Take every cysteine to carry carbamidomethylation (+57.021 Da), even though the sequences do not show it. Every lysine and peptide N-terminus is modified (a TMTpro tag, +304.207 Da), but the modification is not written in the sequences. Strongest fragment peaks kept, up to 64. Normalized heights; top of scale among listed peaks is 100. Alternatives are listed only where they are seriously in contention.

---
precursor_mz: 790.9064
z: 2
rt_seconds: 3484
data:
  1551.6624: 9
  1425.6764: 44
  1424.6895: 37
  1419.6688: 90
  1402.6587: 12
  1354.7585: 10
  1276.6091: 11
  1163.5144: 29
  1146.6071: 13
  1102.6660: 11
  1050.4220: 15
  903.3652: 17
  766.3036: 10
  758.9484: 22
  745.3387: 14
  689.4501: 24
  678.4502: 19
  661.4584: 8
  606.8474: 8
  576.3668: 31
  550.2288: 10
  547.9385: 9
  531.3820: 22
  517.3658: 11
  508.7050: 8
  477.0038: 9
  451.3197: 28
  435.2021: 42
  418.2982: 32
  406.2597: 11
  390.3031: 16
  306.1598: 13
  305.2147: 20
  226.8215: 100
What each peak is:
  306.1598 y2 +MR
  435.2021 y3 +E
  550.2288 y4 +D
  766.3036 y6 +SE
  903.3652 y7 +H
  1050.4220 y8 +F
  1163.5144 y9 +I
  418.2982 b1 +I
  531.3820 b2 +I
  678.4502 b3 +F
  1146.6071 b7
  390.3031 a1
  305.2147 intact tag
Candidate: IIFHSEDEMR
Confidence: confident, 99%
Modifications: only the fixed ones; Molecular formula: C63[13C]7H110N16[15N]2O21S; Share of listed intensity explained: 34%; Source protein: Dihydroorotase (pyrC, Q6MJT0); Organism: Bdellovibrio bacteriovorus; Measured neutral mass: 1579.798 Da; Residues the ladder does not order: S5-E6, M9-R10

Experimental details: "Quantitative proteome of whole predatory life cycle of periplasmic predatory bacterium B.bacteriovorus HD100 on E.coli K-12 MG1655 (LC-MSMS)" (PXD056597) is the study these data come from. Biological source: Bdellovibrio bacteriovorus HD100. Sample conditions: strain: HD100 and K-12 MG1655; material: cell pellet; genotype: wild type; medium: Ca/HEPES buffer. Proteins were digested with trypsin. Spectrometer: Orbitrap Fusion Lumos.